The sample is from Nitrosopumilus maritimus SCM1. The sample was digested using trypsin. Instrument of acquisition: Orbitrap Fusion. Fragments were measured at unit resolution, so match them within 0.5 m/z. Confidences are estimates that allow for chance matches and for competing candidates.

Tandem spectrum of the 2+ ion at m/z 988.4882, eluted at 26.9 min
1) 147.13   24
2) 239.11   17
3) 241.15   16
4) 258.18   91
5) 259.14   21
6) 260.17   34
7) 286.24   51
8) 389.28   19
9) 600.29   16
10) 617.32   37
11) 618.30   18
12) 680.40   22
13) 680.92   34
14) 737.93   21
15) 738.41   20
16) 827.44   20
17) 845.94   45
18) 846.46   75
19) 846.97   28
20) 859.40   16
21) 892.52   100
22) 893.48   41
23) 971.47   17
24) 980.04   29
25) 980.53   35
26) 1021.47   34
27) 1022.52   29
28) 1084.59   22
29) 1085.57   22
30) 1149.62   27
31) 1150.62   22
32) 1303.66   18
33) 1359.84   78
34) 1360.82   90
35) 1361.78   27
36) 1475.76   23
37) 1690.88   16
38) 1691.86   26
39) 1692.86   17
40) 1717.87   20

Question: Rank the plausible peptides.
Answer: WVSEDPLKEPNYEEIK (near certain)

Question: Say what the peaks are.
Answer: 147.13 (y1+), 258.18 (a2+), 260.17 (y2+), 286.24 (b2+), 389.28 (y3+), 600.29 (b5-NH3+), 617.32 (b5+), 618.30 (b5+ isotope), 680.40 (y11++), 737.93 (y12++), 827.44 (b7+), 845.94 (y14++), 892.52 (y7+), 893.48 (y7+ isotope), 1021.47 (y8+), 1084.59 (b9+), 1149.62 (y9+), 1150.62 (y9+ isotope), 1359.84 (y11+), 1690.88 (y14+)

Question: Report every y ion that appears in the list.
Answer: y1, y2, y3, y7, y8, y9, y11, y12 and y14.

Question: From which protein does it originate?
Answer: Alkyl hydroperoxide reductase/ Thiol specific antioxidant/ Mal allergen (Nmar_0275, A9A343), residues 135 to 150.